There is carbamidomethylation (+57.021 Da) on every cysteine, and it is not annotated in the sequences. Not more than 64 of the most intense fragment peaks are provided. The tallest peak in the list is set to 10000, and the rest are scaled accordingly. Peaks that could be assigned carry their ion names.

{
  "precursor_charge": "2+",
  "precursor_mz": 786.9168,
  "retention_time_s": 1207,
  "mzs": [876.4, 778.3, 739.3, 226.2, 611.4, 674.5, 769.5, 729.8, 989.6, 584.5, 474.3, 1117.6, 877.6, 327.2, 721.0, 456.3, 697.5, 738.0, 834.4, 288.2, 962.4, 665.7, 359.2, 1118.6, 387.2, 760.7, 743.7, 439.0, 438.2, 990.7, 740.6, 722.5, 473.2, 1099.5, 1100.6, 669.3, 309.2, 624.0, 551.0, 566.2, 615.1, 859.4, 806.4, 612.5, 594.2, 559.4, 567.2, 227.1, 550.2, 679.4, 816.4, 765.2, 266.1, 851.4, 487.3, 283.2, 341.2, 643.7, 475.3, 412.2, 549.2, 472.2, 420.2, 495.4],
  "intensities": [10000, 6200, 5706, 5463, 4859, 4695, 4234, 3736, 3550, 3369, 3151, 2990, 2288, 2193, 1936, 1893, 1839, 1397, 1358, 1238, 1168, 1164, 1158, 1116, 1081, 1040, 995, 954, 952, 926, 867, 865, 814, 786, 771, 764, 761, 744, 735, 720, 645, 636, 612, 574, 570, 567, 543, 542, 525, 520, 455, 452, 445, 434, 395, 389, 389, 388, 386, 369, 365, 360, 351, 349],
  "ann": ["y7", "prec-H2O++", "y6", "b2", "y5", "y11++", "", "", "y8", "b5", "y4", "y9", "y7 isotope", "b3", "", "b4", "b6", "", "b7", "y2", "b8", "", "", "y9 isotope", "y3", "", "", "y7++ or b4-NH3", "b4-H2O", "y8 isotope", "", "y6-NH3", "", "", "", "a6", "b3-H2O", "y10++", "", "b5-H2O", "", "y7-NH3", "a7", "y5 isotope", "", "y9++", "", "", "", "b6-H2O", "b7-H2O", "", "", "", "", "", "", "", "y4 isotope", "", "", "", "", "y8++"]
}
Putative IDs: {"PQTEQIHQHSVLR": 0.99}
Chemical formula: C67H109N23O21
Mass error: +1.4 ppm
Cleavages seen: 10 of 12
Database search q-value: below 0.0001
From protein: Putative NAD(P)H nitroreductase YfhC (yfhC, O31571)
Location: 2-14
Species: Bacillus subtilis
Neutral mass: 1571.819 Da
Order not shown by the fragments: P1-Q2, L12-R13

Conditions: The sample under study is from Bacillus subtilis subsp. subtilis NCIB 3610 = ATCC 6051 = DSM 10. Conditions of this sample: strain: NCIB 3610; material: pellicle biofilm cells; time: 28 h. Cleaved with trypsin. For these spectra the fragmentation method was HCD. Fragment m/z values are accurate only to about 0.5.